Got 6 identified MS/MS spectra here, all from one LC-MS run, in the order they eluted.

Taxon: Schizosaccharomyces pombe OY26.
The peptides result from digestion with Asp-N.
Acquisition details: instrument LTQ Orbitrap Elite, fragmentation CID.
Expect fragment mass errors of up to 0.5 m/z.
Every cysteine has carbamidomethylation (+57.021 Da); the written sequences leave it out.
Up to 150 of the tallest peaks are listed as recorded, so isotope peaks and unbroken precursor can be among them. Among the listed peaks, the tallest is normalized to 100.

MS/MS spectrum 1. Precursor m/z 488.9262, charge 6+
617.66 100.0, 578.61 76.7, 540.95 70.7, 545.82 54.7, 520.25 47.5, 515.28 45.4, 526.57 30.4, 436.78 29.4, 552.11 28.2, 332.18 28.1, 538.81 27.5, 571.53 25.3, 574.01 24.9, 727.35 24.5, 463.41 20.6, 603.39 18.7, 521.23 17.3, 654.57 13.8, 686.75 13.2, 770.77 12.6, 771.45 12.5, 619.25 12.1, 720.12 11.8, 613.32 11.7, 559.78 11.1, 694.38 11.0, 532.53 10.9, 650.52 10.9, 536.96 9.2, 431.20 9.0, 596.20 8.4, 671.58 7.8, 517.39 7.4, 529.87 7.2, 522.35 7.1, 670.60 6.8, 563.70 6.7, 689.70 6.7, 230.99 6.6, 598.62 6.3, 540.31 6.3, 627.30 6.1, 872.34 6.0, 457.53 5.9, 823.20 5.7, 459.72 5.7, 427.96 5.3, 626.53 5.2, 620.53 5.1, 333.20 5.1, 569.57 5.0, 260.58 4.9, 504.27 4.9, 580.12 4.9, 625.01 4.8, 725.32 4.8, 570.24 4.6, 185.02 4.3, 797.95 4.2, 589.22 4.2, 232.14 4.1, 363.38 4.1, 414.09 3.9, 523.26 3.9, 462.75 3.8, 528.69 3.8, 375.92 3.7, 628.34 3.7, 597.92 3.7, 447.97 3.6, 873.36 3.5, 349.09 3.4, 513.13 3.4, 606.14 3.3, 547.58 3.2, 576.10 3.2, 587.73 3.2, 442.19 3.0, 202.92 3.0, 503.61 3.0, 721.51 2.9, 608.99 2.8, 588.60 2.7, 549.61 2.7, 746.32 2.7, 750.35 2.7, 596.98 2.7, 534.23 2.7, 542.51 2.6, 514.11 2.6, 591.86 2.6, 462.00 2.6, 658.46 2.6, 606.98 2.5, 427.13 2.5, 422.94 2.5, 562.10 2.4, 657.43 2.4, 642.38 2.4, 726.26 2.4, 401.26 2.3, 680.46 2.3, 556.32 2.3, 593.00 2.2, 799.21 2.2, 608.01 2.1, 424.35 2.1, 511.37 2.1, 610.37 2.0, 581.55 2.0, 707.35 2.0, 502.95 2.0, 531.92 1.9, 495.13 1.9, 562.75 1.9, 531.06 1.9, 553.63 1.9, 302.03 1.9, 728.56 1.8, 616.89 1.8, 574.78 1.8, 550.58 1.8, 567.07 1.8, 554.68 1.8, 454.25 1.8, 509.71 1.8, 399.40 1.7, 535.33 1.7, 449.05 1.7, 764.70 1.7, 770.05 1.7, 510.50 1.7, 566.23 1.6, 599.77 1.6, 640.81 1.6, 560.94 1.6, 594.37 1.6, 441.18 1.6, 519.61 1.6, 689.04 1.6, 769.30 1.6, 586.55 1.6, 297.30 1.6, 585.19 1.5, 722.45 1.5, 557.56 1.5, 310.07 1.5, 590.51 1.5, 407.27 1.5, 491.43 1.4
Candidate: DDAPRAVFPSIVGRPRHHGIMVGMGQK (almost certain)
Monoisotopic mass: 2927.5123 Da
Explained intensity: 18%
Bond coverage: 8 of 26
Protein match: Actin (act1, P10989)
Position in protein: 24-50
Measured neutral mass: 2927.514 Da
Explained peaks: y3+ (332.18) | y4+ (463.41) | y5+ (520.25) | y6+ (619.25) | y7+ (750.35) | y19+++ (686.75) | b2+ (230.99) | b7+ (725.32) | b8+ (872.34) | b8++ (436.78) | b20+++ (727.35) | y5+ 13C (521.23) | b7+ 13C (726.26) | b8+ 13C (873.36)

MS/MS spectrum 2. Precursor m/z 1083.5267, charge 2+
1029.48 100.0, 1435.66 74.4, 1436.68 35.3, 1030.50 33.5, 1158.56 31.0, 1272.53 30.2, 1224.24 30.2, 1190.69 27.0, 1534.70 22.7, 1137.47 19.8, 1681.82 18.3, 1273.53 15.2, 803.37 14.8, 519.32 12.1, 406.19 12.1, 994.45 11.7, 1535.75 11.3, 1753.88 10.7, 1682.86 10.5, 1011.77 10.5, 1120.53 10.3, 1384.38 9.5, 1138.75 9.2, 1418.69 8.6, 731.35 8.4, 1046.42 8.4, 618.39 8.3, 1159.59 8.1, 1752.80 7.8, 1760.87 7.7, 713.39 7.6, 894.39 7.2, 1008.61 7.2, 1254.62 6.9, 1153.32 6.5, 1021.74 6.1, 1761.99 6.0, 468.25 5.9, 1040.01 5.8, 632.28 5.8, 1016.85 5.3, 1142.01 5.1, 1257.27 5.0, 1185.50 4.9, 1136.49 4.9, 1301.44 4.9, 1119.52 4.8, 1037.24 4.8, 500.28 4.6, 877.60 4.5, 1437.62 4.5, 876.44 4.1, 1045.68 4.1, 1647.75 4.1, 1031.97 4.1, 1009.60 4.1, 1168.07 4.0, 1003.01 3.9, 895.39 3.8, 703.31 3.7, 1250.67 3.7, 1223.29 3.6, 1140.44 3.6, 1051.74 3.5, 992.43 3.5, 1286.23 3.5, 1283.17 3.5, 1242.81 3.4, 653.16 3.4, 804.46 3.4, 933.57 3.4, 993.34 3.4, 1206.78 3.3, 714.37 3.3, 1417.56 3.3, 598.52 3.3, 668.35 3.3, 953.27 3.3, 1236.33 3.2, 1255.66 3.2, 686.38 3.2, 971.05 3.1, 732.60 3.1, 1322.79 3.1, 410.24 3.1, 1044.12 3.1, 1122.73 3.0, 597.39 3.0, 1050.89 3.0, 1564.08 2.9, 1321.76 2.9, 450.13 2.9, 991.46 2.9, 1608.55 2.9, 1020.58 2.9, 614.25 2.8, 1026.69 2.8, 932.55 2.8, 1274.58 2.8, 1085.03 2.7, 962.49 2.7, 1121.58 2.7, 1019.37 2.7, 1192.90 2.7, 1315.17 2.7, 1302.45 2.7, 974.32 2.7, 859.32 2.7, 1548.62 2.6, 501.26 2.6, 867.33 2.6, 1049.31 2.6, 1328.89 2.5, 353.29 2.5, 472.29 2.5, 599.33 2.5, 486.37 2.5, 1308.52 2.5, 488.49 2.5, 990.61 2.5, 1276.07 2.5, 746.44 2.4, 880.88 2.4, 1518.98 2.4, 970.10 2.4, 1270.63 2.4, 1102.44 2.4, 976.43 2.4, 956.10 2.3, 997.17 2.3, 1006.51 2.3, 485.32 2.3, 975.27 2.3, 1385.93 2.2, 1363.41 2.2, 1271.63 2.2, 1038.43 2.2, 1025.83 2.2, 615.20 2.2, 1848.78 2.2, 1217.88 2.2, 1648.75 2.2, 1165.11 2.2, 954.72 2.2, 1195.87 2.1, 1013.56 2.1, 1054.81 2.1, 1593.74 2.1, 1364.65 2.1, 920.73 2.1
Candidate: DQGLAFVYNEPEGQVISRSG (almost certain)
Monoisotopic mass: 2165.0389 Da
Explained intensity: 57%
Bond coverage: 13 of 19
Protein match: Putative leucine--tRNA ligase, cytoplasmic (lrs1, Q10490)
Position in protein: 524-543
Measured neutral mass: 2165.039 Da
Explained peaks: y4+ (406.19) | y5+ (519.32) | y6+ (618.39) | y7+ (746.44) | y8+ (803.37) | y9+ (932.55) | y10+ (1029.48) | y11+ (1158.56) | y12+ (1272.53) | y13+ (1435.66) | y14+ (1534.70) | y15+ (1681.82) | y16+ (1752.80) | b5+ (485.32) | b6+ (632.28) | b7+ (731.35) | b8+ (894.39) | b10+ (1137.47) | b14+ (1548.62) | b15+ (1647.75) | b16+ (1760.87) | y12-H2O+ (1254.62) | y13-NH3+ (1418.69) | b5-NH3+ (468.25) | b6-H2O+ (614.25) | b7-H2O+ (713.39) | b8-H2O+ (876.44) | b9-NH3+ (991.46) | b10-H2O+ (1119.52) | b10-NH3+ (1120.53) | y8+ 13C (804.46) | b8+ 13C (895.39) | y10+ 13C (1030.50) | b10-NH3+ 13C (1121.58) | y11+ 13C (1159.59) | y12+ 13C (1273.53) | y13+ 13C (1436.68) | y14+ 13C (1535.75) | b15+ 13C (1648.75) | y15+ 13C (1682.86) | b16+ 13C (1761.99)

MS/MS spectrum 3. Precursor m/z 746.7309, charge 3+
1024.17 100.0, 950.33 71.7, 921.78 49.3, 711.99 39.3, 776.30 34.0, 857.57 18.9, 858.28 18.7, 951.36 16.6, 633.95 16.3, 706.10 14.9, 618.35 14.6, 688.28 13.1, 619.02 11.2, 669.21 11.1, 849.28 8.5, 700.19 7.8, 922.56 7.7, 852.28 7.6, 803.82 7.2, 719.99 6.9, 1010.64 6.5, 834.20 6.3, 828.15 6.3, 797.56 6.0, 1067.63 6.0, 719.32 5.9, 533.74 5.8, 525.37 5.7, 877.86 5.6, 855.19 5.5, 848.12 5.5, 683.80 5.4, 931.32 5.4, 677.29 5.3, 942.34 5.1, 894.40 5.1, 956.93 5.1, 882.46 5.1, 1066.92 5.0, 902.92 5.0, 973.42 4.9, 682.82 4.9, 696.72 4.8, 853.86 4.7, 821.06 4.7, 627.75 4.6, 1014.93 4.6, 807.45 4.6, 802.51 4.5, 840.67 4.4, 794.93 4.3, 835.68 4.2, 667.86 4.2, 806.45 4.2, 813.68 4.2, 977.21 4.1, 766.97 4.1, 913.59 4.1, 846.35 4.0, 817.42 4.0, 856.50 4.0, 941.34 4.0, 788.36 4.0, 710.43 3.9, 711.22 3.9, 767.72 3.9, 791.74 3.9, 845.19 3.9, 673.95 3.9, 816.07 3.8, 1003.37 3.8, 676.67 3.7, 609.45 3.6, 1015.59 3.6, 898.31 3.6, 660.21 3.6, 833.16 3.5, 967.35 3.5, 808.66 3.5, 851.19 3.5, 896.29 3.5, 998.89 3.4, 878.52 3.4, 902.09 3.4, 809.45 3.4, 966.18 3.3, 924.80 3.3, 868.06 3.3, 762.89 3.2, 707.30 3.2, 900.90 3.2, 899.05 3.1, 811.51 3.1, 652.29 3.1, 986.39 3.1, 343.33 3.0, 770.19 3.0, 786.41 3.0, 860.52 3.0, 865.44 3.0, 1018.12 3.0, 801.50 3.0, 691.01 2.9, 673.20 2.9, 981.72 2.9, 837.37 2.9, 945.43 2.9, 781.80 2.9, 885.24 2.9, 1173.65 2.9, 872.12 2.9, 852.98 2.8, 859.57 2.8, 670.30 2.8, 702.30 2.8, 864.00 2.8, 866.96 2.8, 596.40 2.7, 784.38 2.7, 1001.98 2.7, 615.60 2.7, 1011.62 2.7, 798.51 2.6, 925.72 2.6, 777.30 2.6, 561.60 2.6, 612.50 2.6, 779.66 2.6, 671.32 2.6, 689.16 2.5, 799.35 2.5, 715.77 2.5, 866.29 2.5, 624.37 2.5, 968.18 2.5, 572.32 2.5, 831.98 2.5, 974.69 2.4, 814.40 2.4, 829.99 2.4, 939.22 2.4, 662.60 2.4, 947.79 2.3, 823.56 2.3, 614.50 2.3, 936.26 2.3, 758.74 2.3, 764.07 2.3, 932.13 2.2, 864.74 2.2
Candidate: DKVVAARDPIGITTLYQGFSS (almost certain)
Monoisotopic mass: 2237.1692 Da
Explained intensity: 31%
Bond coverage: 8 of 20
Protein match: Probable asparagine synthetase [glutamine-hydrolyzing] (asn1, P78753)
Position in protein: 132-152
Measured neutral mass: 2237.171 Da
Explained peaks: y6+ (688.28) | y11+ (1173.65) | b12++ (618.35) | b13++ (669.21) | b15++ (776.30) | b16++ (857.57) | b17++ (921.78) | b18++ (950.33) | b18+++ (633.95) | b20+++ (711.99) | b16-NH3++ (849.28) | b20-H2O+++ or b20-NH3+++ (706.10) | y6+ 13C (689.16)

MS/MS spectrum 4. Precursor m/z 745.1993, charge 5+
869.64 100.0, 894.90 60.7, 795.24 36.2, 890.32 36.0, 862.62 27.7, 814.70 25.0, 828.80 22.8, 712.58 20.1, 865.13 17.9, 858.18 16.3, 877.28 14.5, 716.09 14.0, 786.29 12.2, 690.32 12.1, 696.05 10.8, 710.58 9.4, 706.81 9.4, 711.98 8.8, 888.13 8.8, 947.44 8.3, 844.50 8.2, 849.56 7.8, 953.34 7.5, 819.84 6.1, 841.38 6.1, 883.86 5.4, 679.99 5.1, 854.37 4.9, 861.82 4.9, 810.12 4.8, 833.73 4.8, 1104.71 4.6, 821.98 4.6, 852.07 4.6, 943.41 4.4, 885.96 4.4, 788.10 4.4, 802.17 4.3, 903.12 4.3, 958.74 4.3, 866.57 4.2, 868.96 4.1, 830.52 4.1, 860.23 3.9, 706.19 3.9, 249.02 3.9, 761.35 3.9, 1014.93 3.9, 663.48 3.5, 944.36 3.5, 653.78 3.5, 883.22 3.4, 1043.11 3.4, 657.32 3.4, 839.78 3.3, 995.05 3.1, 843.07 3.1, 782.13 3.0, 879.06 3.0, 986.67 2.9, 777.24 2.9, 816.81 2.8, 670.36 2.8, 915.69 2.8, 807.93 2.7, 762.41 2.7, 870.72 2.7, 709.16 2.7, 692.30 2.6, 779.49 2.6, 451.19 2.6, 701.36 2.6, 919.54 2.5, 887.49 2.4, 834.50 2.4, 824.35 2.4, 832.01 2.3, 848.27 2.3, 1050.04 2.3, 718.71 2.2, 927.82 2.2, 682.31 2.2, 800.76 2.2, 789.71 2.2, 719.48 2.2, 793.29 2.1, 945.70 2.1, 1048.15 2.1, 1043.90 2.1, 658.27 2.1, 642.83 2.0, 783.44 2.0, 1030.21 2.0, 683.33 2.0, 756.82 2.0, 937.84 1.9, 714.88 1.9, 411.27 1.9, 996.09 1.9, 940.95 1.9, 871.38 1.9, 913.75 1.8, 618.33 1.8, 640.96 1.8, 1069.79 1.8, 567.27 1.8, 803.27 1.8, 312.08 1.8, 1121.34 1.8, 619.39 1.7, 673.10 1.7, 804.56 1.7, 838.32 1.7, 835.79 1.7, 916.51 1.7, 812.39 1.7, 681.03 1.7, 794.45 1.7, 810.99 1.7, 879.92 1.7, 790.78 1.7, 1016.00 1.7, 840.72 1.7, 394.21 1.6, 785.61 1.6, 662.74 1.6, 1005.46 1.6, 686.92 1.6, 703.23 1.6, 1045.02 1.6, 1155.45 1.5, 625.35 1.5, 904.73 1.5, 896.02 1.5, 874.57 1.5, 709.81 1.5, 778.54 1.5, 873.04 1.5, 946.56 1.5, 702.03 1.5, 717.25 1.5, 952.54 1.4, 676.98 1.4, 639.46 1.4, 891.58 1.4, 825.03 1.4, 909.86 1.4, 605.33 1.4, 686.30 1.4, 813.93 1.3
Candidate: DLTVKLAKPTNYEDIKAAIKAASEGPMKGVLGYTE (almost certain)
Monoisotopic mass: 3720.9648 Da
Explained intensity: 22%
Bond coverage: 7 of 34
Measured neutral mass: 3720.960 Da
Explained peaks: y2+ (249.02) | y8+ (866.57) | b6+ (670.36) | b8+ (869.64) | b14++ (795.24) | b19+++ (696.05) | b24+++ (858.18) | b8+ 13C (870.72)

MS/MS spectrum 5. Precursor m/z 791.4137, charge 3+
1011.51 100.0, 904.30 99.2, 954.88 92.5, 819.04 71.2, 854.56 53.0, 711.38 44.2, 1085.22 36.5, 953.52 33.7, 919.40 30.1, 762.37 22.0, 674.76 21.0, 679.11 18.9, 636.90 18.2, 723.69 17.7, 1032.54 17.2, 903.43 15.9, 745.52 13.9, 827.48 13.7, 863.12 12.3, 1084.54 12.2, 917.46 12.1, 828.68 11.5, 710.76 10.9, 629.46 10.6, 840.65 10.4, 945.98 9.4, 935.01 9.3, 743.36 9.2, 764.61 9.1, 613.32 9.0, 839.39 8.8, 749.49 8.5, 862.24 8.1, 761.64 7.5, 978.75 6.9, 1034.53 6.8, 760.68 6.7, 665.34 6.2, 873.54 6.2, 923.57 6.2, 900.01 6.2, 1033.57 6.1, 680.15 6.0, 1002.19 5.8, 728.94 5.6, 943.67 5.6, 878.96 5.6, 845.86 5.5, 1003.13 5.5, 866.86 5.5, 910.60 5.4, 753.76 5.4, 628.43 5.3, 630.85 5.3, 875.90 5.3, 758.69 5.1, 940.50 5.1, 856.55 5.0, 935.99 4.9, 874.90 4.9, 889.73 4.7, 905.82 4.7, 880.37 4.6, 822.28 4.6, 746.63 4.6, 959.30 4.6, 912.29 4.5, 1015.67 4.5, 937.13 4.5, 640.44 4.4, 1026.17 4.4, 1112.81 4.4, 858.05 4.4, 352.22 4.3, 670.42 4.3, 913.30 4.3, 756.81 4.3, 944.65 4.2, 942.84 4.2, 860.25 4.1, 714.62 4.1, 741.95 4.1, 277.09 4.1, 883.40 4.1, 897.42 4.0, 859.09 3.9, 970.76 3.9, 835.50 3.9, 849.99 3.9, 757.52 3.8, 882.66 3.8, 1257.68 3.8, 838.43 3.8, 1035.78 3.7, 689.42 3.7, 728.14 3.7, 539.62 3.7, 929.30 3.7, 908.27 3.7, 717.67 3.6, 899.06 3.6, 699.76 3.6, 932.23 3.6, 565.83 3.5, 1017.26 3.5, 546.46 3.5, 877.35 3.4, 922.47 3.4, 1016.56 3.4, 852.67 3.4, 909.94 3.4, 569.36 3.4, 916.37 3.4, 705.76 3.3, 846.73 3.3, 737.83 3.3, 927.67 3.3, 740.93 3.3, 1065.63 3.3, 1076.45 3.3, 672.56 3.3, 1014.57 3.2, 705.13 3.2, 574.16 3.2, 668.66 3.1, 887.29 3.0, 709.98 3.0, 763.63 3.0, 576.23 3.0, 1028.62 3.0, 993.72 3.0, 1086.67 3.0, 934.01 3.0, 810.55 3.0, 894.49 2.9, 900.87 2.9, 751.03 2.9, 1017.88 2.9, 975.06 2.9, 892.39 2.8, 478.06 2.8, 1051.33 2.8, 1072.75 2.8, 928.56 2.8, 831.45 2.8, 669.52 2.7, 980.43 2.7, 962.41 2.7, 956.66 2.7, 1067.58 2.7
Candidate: DIGFRGVKGTTGTQASFLALFEG (highly likely)
Monoisotopic mass: 2371.2172 Da
Explained intensity: 25%
Bond coverage: 6 of 22
Protein match: Adenylosuccinate lyase (ade8, O60105)
Position in protein: 189-211
Measured neutral mass: 2371.219 Da
Explained peaks: y3+ (352.22) | b8+ (873.54) | b17++ (862.24) | b18++ (919.40) | b18+++ (613.32) | b19++ (954.88) | b20++ (1011.51) | b20+++ (674.76) | b21++ (1084.54) | b21+++ (723.69) | b13-H2O++ or b19+++ (636.90) | b15++ or b7+ (745.52) | b19-NH3++ or b19-H2O++ (945.98)

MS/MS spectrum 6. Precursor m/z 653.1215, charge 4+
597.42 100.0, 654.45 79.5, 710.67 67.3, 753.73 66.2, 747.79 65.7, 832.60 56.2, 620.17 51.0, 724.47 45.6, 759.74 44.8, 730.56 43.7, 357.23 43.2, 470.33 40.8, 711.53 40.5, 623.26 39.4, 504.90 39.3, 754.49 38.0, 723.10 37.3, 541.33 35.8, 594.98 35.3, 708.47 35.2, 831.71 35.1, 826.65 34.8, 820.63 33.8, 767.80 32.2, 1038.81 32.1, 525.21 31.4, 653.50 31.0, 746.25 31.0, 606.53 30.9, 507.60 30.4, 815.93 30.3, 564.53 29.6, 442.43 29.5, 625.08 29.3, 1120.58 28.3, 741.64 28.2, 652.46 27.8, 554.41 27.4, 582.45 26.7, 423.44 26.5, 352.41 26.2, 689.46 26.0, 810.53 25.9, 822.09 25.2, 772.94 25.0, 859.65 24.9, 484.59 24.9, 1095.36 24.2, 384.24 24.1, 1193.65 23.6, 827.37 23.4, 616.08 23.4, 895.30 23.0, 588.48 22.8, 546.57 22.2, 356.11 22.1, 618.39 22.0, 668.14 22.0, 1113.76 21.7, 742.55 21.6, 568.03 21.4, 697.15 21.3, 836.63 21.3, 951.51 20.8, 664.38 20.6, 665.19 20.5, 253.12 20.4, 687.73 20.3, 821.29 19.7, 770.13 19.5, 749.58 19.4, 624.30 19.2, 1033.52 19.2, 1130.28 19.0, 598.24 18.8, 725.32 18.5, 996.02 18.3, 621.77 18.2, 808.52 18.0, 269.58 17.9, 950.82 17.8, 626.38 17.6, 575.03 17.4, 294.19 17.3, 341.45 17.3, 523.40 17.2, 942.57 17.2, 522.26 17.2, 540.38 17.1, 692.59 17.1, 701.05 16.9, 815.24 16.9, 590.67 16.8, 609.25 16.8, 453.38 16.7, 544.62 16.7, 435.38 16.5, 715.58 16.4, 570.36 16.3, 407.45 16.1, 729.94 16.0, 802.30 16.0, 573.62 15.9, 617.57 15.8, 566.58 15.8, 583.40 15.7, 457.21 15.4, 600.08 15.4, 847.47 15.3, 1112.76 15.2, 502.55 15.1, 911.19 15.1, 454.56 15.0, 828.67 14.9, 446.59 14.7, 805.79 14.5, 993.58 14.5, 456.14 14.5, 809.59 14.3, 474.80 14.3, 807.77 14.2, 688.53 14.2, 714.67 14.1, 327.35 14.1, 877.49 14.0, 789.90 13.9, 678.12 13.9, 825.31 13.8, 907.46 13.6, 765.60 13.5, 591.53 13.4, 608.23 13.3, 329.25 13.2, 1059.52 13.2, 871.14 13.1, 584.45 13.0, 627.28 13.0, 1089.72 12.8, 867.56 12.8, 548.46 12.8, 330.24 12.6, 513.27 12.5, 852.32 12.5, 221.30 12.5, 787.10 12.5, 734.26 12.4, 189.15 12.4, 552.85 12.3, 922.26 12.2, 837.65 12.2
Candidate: DAGLIAGLNVLRIINEPTAAAIAYGL (highly likely)
Monoisotopic mass: 2608.4588 Da
Explained intensity: 11%
Bond coverage: 9 of 25
Measured neutral mass: 2608.457 Da
Explained peaks: y2+ (189.15) | y8+ (749.58) | y15++ (787.10) | b4+ (357.23) | b5+ (470.33) | b6+ (541.33) | b12+ (1193.65) | b12++ (597.42) | b14++ (710.67) | b15++ (767.80)